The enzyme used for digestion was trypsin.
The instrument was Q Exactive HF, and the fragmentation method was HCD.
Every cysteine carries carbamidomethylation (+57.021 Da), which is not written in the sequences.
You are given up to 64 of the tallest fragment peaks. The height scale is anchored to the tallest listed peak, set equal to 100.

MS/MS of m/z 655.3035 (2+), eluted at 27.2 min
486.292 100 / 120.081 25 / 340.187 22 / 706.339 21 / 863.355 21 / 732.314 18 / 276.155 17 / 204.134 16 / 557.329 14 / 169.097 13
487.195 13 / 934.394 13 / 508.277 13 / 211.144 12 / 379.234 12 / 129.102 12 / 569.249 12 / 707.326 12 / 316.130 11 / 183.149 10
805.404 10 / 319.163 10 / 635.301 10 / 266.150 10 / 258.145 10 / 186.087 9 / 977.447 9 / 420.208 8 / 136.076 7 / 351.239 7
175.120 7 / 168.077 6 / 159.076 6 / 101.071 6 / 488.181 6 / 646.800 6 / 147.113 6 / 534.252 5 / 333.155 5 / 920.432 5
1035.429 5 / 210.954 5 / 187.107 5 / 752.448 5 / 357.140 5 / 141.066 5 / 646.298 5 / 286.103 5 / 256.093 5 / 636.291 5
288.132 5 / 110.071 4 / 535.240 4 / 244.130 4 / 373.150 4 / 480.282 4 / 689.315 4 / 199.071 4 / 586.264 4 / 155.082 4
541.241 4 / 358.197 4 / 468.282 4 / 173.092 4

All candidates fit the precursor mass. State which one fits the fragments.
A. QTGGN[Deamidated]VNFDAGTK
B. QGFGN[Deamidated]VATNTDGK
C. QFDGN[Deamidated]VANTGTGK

Answer: B
Matched b and y ion counts: 2 for A, 12 for B and 2 for C.

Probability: 99%
Marked peaks: 101.07 a(1); 120.08 F immonium; 129.10 y(1)-H2O; 147.11 y(1); 168.08 b(2)-H2O; 186.09 b(2); 187.11 y(2)-NH3; 204.13 y(2); 316.13 b(3)-NH3; 319.16 y(3); 333.16 b(3); 373.15 b(4)-NH3; 420.21 y(4); 487.20 b(5)-H2O; 488.18 b(5)-NH3; 534.25 y(5); 586.26 b(6)-H2O; 635.30 y(6); 646.30 precursor-H2O++; 646.80 precursor-H2O++ 13C; 689.32 y(7)-NH3; 706.34 y(7); 805.40 y(8); 920.43 y(9); 977.45 y(10)